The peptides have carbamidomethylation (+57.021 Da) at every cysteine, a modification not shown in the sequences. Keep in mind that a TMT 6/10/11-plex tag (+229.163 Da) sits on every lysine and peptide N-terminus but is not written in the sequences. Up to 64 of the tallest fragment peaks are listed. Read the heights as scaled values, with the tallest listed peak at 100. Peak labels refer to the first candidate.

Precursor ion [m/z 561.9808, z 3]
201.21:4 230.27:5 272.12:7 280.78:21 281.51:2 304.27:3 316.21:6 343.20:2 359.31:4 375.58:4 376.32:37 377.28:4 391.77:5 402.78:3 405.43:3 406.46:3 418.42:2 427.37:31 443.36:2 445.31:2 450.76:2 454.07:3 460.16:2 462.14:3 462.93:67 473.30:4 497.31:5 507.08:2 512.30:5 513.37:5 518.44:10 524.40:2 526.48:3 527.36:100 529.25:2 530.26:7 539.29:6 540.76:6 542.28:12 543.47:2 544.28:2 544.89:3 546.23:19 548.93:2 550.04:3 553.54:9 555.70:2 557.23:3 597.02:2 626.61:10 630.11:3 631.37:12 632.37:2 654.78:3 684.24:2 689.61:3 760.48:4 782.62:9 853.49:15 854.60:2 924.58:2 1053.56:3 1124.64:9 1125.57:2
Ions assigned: 376.32 is y1 +K | 280.78 is y3++ +PS | 631.37 is y4 +A | 760.48 is y5 +E | 557.23 is b3 +EPT | 782.62 is b5 +PQ | 853.49 is b6 +A | 427.37 is b6++ | 924.58 is b7 +A | 462.93 is b7++ | 1053.56 is b8 +E | 527.36 is b8++ | 1124.64 is b9 +A | 445.31 is y2-H2O | 542.28 is y3-H2O | 539.29 is b3-H2O | 518.44 is b8-H2O++ | 529.25 is a3 | 377.28 is y1 13C | 632.37 is y4 13C | 854.60 is b6 13C | 1125.57 is b9 13C
Possible peptides:
1) EPTPQAAEAPSK, probability 0.99
Mods: only the fixed ones | Molecular formula: C68[13C]8H124N16[15N]2O24 | Calculated mass: 1682.9245 Da | Error: -2.3 ppm | Intensity explained: 68% | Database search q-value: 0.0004 | Organism: Paratrimastix pyriformis | Observed mass: 1682.921 Da | Residues the ladder does not order: E1-T3, P4-Q5, P10-S11

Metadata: Sample organism: Paratrimastix pyriformis. Digestion was done with trypsin. The fragmentation method was CID, and the measurements were made on Orbitrap Fusion. Expect fragment mass errors of up to 0.5 m/z.